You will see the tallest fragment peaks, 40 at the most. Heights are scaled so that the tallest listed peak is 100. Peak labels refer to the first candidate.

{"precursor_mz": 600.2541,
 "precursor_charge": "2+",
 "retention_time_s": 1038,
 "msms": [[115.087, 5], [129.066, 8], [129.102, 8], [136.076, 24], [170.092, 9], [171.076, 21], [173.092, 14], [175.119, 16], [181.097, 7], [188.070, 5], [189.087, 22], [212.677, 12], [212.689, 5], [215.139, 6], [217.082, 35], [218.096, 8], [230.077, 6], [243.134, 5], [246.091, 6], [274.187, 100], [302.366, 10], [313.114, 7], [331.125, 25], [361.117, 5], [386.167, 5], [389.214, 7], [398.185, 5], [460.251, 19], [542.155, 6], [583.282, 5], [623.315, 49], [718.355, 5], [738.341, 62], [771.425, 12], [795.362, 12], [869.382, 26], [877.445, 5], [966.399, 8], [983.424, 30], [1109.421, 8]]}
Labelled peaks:
y1+ +R	175.119
y2+ +V	274.187
y3+ +D	389.214
y4+ +A	460.251
y5+ +Y	623.315
y6+ +D	738.341
y7+ +M	869.382
y8+ +N	983.424
b2+ +TD	217.082
b3+ +N	331.125
y8-NH3+	966.399
b3-H2O+	313.114
a2+	189.087
int(NM-CO)	218.096
int(DN)	230.077
int(NM)	246.091
int(DNM)	361.117
immonium Y	136.076
Best hit: TDNMDYADVR
Estimated confidence: 99%
Molecular formula: C48H74N14O20S | Theoretical neutral mass: 1198.4925 Da | Mass error: +1.0 ppm | Bonds covered: 8 of 9 | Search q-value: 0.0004 | Precursor neutral mass: 1198.494 Da | Order not fixed by the main ion series: T1-D2

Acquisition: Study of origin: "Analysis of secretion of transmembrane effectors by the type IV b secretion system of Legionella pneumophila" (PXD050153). Origin (species): Legionella pneumophila. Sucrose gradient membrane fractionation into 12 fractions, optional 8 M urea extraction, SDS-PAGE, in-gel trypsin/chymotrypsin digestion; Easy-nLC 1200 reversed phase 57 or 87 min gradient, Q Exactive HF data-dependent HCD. Proteins were proteolysed with trypsin. Fragmentation was carried out by HCD.